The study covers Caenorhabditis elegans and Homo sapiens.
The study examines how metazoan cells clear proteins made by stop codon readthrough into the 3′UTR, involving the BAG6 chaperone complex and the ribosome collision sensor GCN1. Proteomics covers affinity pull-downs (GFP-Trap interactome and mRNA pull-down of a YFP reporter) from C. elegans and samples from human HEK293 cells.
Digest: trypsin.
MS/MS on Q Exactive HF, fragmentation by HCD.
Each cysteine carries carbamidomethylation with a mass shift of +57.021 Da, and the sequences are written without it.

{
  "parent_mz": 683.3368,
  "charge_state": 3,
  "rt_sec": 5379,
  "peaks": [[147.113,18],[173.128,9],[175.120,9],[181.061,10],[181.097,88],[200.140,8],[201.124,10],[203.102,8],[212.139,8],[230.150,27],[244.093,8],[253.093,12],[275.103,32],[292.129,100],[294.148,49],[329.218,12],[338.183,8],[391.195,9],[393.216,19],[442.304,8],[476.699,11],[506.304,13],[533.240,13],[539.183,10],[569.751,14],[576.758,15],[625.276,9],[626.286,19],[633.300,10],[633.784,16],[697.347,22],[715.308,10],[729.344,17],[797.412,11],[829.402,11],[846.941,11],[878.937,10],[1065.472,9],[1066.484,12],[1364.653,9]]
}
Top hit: YQVSIHDNGDHYLLVM(+15.99)K, probability 99%
Chemical formula: C91H138N24O28S
Error: +2.6 ppm
Cleavages seen: 9 of 16
Protein match: Sodium/potassium-transporting ATPase subunit alpha (eat-6, Q27461)
Observed mass: 2046.989 Da
Order not shown by the fragments: Y1-Q2, S4-I5, H6-H11
Peak annotations:
y(1) 147.113
int. SI-CO 173.128
int. SI 201.124
y(2)-CH4SO 230.150
int. HD 253.093
b(2)-NH3 275.103
b(2) 292.129
y(2) 294.148
y(3)-CH4SO 329.218
int. SIH 338.183
b(3) 391.195
y(3) 393.216
y(4)-CH4SO 442.304
y(4) 506.304
b(11)(2+) 633.784
y(12)-CH4SO(2+) 697.347
b(12)(2+) 715.308
y(12)(2+) 729.344
y(14)(2+) 829.402
y(15)-CH4SO(2+) 846.941
y(15)(2+) 878.937